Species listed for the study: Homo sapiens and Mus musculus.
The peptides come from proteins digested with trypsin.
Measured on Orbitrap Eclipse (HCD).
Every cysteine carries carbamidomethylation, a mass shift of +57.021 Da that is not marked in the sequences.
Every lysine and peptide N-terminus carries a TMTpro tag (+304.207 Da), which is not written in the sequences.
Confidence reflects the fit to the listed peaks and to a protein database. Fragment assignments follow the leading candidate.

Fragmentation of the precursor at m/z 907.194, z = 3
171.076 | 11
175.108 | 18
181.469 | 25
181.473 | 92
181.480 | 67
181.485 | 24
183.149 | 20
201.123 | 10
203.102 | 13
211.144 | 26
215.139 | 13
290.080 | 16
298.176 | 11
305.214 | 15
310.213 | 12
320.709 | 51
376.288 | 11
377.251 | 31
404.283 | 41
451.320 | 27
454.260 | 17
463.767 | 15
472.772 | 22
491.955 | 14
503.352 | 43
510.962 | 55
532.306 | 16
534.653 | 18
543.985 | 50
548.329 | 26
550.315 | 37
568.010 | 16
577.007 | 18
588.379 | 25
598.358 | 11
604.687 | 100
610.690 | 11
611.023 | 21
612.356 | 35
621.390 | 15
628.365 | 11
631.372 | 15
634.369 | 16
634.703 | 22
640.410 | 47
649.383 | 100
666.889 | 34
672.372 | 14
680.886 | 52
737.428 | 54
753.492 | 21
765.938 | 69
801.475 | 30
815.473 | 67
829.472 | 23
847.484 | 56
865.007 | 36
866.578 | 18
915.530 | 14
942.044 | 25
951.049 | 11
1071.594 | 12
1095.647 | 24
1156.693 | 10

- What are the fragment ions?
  {"b1": 404.283, "b2": 503.352, "b3": 640.410, "b3^2+": 320.709, "b4": 753.492, "b4^2+": 377.251, "b5": 866.578, "b7": 1095.647, "b7^2+": 548.329, "b8^2+": 612.356, "b9^2+": 680.886, "b10^2+": 737.428, "b11^2+": 765.938, "b12^2+": 815.473, "b13^2+": 865.007, "b14^2+": 915.530, "b15^2+": 951.049, "y2-H2O": 215.139, "y8-H2O": 801.475, "b9-NH3^2+": 672.372, "b15-H2O^2+": 942.044, "b18-H2O^2+": 1071.594, "a1": 376.288, "intact tag": 305.214}

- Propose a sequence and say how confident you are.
  VVHLLNDQHLGVVTAATSLITTL
Match confidence: high
Other candidates: nothing close

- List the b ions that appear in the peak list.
  b1, b2, b3, b4, b5, b7, b8, b9, b10, b11, b12, b13, b14 and b15.

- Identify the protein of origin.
  AP-2 complex subunit alpha-2 (AP2A2, O94973, Homo sapiens), residues 192 to 214; it is shared, with other genes numbering 1.